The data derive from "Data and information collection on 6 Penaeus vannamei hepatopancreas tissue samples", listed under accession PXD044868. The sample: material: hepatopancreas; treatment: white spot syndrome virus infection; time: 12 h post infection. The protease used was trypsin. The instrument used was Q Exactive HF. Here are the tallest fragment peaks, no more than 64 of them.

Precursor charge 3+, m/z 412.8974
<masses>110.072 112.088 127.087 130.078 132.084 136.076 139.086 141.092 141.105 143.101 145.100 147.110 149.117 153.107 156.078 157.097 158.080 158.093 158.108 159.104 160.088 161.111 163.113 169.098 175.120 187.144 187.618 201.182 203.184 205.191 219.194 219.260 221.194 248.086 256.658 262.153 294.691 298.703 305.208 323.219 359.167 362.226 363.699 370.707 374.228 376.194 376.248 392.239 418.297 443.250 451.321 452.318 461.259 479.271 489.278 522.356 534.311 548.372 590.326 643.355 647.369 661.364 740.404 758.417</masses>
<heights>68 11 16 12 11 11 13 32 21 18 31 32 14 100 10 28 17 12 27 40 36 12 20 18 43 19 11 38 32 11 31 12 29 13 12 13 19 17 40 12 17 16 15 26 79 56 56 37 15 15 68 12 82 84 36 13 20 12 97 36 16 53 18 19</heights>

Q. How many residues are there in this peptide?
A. 9 residues in total.

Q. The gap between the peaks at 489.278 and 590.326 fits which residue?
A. Observed difference: 101.048. Matching residue: threonine (T). Residue mass: 101.048.

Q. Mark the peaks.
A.
175.120,y(1) +R
262.153,y(2) +S
376.194,y(3) +N
489.278,y(4) +L
590.326,y(5) +T
661.364,y(6) +A
758.417,y(7) +P
479.271,b(2) +[iTRAQ8plex]-SS
647.369,b(4) +PA
158.093,y(1)-NH3
359.167,y(3)-NH3
643.355,y(6)-H2O
740.404,y(7)-H2O
370.707,y(7)-H2O++
112.088,imm. R-NH3

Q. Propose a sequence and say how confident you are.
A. [iTRAQ8plex]-SSPATLNSR
Confidence in the match: secure

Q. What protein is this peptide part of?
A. Trypsin (P00761, Sus scrofa), residues 99 to 107.

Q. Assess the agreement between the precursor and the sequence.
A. The theoretical m/z is 412.8998, which gives an error of -5.9 ppm.

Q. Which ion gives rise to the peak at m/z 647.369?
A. The peak at m/z 647.369 belongs to b(4), i.e. the first 4 residues (SSPA), charge 1+.

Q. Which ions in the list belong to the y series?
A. y1, y2, y3, y4, y5, y6 and y7.